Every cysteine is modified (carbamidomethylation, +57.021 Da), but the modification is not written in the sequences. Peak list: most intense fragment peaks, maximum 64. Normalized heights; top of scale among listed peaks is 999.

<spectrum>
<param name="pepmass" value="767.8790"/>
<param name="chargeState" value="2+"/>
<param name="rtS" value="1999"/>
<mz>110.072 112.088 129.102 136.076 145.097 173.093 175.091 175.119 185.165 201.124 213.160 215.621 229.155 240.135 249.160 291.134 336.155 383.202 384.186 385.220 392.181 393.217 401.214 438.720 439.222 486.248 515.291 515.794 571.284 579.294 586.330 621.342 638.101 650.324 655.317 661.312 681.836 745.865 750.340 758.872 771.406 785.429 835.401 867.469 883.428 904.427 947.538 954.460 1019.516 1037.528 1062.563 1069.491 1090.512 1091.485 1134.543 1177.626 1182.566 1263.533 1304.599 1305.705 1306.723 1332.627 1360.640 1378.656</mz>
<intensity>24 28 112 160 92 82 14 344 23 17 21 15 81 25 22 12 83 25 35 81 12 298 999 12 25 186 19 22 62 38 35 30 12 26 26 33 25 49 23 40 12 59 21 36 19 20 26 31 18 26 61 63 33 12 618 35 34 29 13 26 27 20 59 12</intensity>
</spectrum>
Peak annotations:
m/z 401.214: y3
m/z 1134.543: b10
m/z 175.119: y1
m/z 393.217: y6 2+
m/z 486.248: y8 2+
m/z 136.076: imm. Y
m/z 145.097: a2
m/z 336.155: b3
m/z 173.093: b2
m/z 385.220: internal DIR
m/z 1069.491: y9-NH3
m/z 785.429: y6
m/z 1360.640: b12
m/z 758.872: p-H2O 2+
m/z 384.186: y3-NH3
m/z 1182.566: y10-NH3
m/z 954.460: y8-NH3
m/z 112.088: imm. R-NH3
m/z 655.317: y5-NH3
m/z 383.202: y3-H2O
m/z 681.836: y11 2+
m/z 883.428: y7-NH3
m/z 1019.516: b9
m/z 392.181: internal YLD
Candidates, best first:
1. TAYLDADIRDPER: 0.50
2. TAYLDADLRDPER: 0.50

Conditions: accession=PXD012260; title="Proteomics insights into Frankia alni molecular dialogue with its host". Organism of origin: Frankia alni ACN14a. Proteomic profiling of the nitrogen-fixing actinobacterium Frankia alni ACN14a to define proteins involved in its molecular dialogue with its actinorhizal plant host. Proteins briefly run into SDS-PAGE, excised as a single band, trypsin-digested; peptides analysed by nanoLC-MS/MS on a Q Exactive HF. Conditions of this sample: strain: ACN14a. The peptides result from digestion with trypsin.